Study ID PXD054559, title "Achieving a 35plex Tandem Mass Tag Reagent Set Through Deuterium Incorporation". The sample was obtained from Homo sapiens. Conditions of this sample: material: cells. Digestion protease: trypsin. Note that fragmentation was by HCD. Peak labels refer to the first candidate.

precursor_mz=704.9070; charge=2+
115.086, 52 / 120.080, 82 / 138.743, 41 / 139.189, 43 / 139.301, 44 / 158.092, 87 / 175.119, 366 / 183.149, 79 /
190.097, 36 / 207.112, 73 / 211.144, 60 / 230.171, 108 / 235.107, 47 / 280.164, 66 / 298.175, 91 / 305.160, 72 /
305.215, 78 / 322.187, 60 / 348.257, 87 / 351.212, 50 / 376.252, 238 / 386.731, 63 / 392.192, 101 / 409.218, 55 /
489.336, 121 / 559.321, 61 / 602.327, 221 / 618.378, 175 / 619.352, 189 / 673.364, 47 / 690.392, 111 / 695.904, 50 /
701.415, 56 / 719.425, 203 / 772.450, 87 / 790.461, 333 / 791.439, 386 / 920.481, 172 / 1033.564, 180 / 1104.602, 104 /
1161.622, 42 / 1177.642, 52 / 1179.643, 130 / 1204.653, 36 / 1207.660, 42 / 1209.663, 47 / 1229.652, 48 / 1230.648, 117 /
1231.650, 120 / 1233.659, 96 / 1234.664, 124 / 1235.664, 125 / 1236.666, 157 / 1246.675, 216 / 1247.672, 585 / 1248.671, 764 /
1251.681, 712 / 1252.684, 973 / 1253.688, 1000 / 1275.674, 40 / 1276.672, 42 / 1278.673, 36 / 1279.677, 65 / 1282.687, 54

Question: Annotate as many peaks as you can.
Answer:
- y1+ +R, 175.119
- y2+ +F, 322.187
- y3+ +S, 409.218
- y5+ +PL, 619.352
- y6+ +A, 690.392
- y7+ +T, 791.439
- y8+ +E, 920.481
- y9+ +I, 1033.564
- b1+ +[+304.2071]-A, 376.252
- b2+ +I, 489.336
- b3+ +E, 618.378
- b4+ +T, 719.425
- b5+ +A, 790.461
- y1-NH3+, 158.092
- y2-NH3+, 305.160
- y3-NH3+, 392.192
- y5-NH3+, 602.327
- y6-NH3+, 673.364
- b4-H2O+, 701.415
- b5-H2O+, 772.450
- a1+, 348.257
- p-H2O++, 695.904
- int. PLS-H2O, 280.164
- int. PLS, 298.175
- imm. F, 120.080
- tag ion, 305.215

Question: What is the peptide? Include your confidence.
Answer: [+304.2071]-AIETAPLSFR - 0.99